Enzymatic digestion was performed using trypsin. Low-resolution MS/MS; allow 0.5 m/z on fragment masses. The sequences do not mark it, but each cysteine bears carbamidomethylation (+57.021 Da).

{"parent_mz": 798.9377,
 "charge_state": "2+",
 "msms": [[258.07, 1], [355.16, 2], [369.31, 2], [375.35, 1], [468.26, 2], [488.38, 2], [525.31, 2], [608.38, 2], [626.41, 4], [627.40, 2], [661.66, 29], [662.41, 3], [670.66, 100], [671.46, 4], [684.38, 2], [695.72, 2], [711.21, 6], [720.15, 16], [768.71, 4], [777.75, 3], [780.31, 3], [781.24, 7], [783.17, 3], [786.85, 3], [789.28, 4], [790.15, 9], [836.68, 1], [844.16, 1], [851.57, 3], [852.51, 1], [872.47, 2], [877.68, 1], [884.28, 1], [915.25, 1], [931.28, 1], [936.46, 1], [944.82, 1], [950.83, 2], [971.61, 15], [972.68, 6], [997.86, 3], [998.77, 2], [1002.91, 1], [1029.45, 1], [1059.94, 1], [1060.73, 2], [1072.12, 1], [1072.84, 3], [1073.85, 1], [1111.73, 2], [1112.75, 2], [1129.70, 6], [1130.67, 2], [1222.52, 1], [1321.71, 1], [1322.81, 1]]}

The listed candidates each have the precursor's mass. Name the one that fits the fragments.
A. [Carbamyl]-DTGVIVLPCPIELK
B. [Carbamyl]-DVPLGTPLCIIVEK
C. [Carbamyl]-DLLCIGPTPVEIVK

Answer: B, [Carbamyl]-DVPLGTPLCIIVEK.

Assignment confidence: fairly confident, 85%
Fragment annotation: y8 971.61 | y9 1072.84 | y10 1129.70 | y12^2 670.66 | y13^2 720.15 | b6 626.41 | y10-H2O 1111.73 | y12-H2O^2 661.66 | y13-H2O^2 711.21 | parent-H2O^2 790.15 | b6 iso1 627.40 | y8 iso1 972.68 | y9 iso1 1073.85 | y10 iso1 1130.67